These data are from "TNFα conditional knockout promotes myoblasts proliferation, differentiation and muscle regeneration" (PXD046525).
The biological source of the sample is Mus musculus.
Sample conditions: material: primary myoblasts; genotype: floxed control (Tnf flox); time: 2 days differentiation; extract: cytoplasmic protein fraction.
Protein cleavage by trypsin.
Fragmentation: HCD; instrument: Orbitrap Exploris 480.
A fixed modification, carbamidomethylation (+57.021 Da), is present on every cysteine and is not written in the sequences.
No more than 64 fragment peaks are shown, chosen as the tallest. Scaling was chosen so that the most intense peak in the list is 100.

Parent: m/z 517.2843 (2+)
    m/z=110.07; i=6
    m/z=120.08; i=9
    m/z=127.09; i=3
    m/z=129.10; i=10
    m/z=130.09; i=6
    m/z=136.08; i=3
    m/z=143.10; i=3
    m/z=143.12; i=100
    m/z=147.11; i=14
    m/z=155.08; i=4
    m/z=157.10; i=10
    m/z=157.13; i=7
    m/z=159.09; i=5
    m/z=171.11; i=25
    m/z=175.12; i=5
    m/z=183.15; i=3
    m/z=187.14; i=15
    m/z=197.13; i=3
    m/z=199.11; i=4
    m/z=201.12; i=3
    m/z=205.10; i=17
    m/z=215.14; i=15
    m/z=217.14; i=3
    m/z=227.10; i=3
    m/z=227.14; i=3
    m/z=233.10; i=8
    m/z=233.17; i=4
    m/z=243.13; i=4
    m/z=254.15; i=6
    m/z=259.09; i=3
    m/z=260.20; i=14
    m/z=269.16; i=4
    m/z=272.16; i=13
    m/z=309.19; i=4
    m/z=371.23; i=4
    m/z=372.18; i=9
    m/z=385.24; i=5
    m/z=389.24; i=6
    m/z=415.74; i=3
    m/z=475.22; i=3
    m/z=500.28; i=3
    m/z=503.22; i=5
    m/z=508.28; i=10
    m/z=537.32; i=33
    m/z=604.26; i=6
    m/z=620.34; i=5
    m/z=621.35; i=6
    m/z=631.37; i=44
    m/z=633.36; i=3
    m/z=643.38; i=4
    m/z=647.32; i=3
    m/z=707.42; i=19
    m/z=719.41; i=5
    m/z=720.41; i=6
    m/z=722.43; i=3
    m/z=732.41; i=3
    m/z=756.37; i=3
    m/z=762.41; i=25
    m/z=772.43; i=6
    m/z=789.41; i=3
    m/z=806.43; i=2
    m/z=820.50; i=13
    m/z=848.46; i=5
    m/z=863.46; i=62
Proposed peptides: {"GITMLEEIK": "very strong, 99%"}
Modified residues: none; Molecular formula: C45H80N10O15S; Calculated monoisotopic mass: 1032.5525 Da; Bonds covered: 6 of 8; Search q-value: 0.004; Species: Mus musculus; Order not shown by the fragments: G1-I2, L5-E6
Ions assigned: 129.10 -> y1-H2O; 130.09 -> y1-NH3; 143.12 -> a2; 147.11 -> y1; 171.11 -> b2; 187.14 -> IT-CO internal; 197.13 -> IT-H2O internal; 205.10 -> TM-CO internal; 215.14 -> IT internal; 233.10 -> TM internal; 243.13 -> LE internal; 254.15 -> b3-H2O; 259.09 -> EE internal; 260.20 -> y2; 272.16 -> b3; 371.23 -> y3-H2O; 372.18 -> LEE internal; 389.24 -> y3; 475.22 -> TMLE internal; 500.28 -> y4-H2O; 503.22 -> MLEE internal; 508.28 -> precursor-H2O²⁺; 631.37 -> y5; 762.41 -> y6; 863.46 -> y7